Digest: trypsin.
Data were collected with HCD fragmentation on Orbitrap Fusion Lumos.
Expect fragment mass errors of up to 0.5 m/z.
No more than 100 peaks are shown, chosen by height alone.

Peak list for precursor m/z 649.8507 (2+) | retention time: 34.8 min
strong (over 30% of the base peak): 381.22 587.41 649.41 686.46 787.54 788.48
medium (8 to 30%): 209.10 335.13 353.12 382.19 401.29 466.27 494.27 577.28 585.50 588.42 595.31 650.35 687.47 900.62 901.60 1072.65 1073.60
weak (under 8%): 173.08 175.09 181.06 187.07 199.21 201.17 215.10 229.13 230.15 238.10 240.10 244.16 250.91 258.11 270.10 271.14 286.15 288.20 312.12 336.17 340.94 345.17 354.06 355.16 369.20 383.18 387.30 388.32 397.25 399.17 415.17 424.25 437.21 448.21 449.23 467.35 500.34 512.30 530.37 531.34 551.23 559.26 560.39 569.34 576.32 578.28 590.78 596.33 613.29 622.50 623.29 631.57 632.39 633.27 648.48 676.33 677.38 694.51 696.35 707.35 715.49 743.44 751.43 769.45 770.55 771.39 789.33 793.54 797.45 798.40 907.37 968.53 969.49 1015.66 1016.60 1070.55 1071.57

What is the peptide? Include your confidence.
EPGDITVGEIIR [confident, 99%]

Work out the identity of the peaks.
175.09 y1
199.21 a2
209.10 b2-H2O
288.20 y2
381.22 b4-H2O
382.19 b4-H2O M+1
399.17 b4
401.29 y3
494.27 b5-H2O
512.30 b5
530.37 y4
531.34 y4 M+1
569.34 y5-H2O
585.50 y11++
587.41 y5
588.42 y5 M+1
595.31 b6-H2O
596.33 b6-H2O M+1
613.29 b6
686.46 y6
687.47 y6 M+1
751.43 b8-H2O
769.45 b8
770.55 y7-NH3
771.39 y7-NH3 M+1
787.54 y7
788.48 y7 M+1
900.62 y8
901.60 y8 M+1
1015.66 y9
1072.65 y10
1073.60 y10 M+1

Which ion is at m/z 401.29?
That's y3 at m/z 401.29, in other words the last 3 residues (IIR), charge 1+.

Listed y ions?
y1, y2, y3, y4, y5, y6, y7, y8, y9, y10 and y11.